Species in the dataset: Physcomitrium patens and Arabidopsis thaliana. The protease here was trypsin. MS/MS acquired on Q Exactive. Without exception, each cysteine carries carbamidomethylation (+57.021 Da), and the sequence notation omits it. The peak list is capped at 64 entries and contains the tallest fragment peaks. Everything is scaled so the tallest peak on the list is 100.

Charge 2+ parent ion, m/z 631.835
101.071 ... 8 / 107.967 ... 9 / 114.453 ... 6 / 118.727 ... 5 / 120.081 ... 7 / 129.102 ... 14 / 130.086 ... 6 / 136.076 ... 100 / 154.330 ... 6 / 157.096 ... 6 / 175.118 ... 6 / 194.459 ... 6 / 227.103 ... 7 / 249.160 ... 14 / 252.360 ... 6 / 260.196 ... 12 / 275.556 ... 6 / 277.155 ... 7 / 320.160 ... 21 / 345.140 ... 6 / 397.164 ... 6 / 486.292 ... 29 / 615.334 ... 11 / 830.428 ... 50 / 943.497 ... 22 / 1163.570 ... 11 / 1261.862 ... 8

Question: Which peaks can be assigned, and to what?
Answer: 260.196 is y2 +LK | 486.292 is y4 +PE | 615.334 is y5 +E | 830.428 is y7 +SQ | 943.497 is y8 +L | 157.096 is b2 +VG | 320.160 is b3 +Y | 130.086 is y1-NH3 | 129.102 is a2 | 227.103 is int. EP | 249.160 is int. YL-CO | 277.155 is int. YL | 345.140 is int. SQE | 101.071 is imm. Q | 136.076 is imm. Y

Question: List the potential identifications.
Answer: VGYLSQEPELK (confidence 99%)

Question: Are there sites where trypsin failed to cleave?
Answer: None present.

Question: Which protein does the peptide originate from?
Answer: ABC transporter domain-containing protein (LOC112278821, A0A2K1L300, Physcomitrium patens), residues 178 to 188.

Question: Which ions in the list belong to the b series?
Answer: b2 and b3.